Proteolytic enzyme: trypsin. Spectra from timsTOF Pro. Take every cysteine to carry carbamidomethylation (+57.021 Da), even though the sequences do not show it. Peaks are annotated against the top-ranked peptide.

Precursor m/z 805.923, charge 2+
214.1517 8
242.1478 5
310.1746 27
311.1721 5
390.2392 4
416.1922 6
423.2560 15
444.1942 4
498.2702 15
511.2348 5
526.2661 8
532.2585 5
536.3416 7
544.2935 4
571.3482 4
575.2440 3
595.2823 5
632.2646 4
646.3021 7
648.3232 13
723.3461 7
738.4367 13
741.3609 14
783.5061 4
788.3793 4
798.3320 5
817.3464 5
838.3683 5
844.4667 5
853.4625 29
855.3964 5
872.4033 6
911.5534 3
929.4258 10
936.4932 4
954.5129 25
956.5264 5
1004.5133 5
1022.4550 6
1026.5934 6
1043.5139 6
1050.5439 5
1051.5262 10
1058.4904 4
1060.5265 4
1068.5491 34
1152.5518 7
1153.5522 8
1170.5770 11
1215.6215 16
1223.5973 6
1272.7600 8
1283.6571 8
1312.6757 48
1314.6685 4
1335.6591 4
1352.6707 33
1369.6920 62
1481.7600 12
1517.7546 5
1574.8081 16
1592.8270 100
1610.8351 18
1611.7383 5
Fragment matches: a2 at 214.1517, b2 at 242.1478, y2 at 310.1746, internal LIY at 390.2392, internal GPFN at 416.1922, y3 at 423.2560, b5-NH3 at 526.2661, y4 at 536.3416, internal PFNTD at 575.2440, y11-NH3++ at 648.3232, y6 at 738.4367, b7-NH3 at 741.3609, y7 at 853.4625, b8-H2O at 855.3964, y8-H2O at 936.4932, y8 at 954.5129, y9-H2O at 1050.5439, y9-NH3 at 1051.5262, y9 at 1068.5491, b11-H2O at 1170.5770, y10 at 1215.6215, b12-H2O at 1283.6571, y11 at 1312.6757, y12-NH3 at 1352.6707, y12 at 1369.6920, p at 1610.8351
Top candidate: QIGPFNTDTTLIYK
Confidence in the match: high
Other possibilities: -
Elemental formula: C74H115N17O23 | Monoisotopic mass: 1609.8352 Da | Explained intensity: 57% | Cleavages seen: 10 of 13 | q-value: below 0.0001 | From protein: Cerebellin-1-like (LOC116053270, A0A8C9X4C0) | Location: 96-109 | Observed mass: 1609.831 Da | Stretches of unproven order: Q1-I2, Y13-K14